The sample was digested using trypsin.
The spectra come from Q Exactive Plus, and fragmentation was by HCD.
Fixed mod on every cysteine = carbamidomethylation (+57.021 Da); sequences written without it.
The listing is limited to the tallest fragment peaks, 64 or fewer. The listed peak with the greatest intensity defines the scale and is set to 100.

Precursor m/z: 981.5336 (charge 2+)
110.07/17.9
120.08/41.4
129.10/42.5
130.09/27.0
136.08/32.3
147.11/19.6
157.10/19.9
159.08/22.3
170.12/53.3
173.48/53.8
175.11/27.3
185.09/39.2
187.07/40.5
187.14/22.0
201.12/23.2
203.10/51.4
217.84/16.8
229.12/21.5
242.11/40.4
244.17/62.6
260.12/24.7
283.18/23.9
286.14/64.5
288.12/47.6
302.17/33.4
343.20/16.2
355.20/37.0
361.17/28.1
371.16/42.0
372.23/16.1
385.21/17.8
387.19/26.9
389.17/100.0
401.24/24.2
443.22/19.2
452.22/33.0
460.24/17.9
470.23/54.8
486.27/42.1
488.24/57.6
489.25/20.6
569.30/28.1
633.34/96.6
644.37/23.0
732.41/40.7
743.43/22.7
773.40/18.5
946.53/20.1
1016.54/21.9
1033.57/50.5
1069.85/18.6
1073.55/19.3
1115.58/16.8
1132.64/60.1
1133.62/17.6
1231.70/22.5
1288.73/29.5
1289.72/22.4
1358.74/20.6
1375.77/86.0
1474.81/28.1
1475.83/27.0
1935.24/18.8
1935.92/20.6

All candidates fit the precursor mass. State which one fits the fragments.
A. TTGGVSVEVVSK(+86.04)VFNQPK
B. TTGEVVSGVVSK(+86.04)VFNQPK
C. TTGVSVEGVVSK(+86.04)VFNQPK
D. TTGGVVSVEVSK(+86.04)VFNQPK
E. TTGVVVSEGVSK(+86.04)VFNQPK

Answer B: TTGEVVSGVVSK(+86.04)VFNQPK.

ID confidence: 90%
What each peak is: 389.17 -> b4; 633.34 -> y5; 1375.77 -> y12; 286.14 -> GEV internal; 244.17 -> y2; 1132.64 -> y9; 488.24 -> b5; 470.23 -> b5-H2O; 203.10 -> b2; 1033.57 -> y8; 288.12 -> TGE internal; 129.10 -> y1-H2O; 486.27 -> y4; 371.16 -> b4-H2O; 120.08 -> immonium F; 732.41 -> y6; 187.07 -> GE internal; 242.11 -> b3-H2O; 185.09 -> b2-H2O; 355.20 -> y3-NH3; 302.17 -> SK(+86.04) internal; 1288.73 -> y11; 569.30 -> b6-H2O; 1474.81 -> y13; 361.17 -> a4; 175.11 -> a2; 130.09 -> y1-NH3; 387.19 -> TGEV internal; 260.12 -> b3; 401.24 -> VSK(+86.04) internal; 201.12 -> EV-CO internal; 1231.70 -> y10; 159.08 -> TG internal; 1016.54 -> b11; 229.12 -> EV internal; 1358.74 -> y12-NH3; 489.25 -> VFNQ internal; 946.53 -> y7; 157.10 -> GV internal; 147.11 -> y1; 460.24 -> a5; 385.21 -> GEVV internal; 343.20 -> VVSG internal; 372.23 -> y3